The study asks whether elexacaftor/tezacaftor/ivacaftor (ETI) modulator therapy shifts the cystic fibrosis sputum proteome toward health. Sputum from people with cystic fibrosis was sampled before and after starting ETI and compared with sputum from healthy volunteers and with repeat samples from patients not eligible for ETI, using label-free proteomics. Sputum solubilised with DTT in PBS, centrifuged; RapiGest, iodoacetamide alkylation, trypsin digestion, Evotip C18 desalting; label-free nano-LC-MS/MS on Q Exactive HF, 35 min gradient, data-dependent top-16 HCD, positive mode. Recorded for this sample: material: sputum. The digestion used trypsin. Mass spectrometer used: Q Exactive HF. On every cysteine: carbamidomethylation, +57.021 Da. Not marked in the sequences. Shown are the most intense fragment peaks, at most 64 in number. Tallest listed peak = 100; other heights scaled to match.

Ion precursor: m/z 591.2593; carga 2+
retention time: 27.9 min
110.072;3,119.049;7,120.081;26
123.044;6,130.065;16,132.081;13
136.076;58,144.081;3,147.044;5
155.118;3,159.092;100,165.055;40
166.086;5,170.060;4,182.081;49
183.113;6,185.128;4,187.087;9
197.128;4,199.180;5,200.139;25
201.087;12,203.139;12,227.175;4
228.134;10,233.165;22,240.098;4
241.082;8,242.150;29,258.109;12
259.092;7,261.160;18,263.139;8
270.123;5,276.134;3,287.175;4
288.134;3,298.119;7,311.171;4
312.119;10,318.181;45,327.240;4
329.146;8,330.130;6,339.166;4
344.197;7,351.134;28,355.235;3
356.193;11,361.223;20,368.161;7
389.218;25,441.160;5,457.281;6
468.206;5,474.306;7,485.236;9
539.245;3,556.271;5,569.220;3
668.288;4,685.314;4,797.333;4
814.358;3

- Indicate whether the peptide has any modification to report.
  None to report.

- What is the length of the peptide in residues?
  Number of residues: 9.

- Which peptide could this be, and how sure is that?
  NLQEAEEWY
Confidence in the match: 99%

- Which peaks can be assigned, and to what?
  - immonium Y, 136.08
- immonium W, 159.09
- y1+, 182.08
- a2+, 200.14
- b2+, 228.13
- int EAE-H2O, 312.12
- int QEA, 329.15
- int EAE, 330.13
- b3-NH3+, 339.17
- b3+, 356.19
- y2+, 368.16
- b4-NH3+, 468.21
- b4+, 485.24
- b5-NH3+, 539.25
- b5+, 556.27
- b6-NH3+, 668.29
- b6+, 685.31
- b7-NH3+, 797.33
- b7+, 814.36

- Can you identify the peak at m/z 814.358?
  m/z 814.358 is b7+: the first 7 residues (NLQEAEE), charge 1+.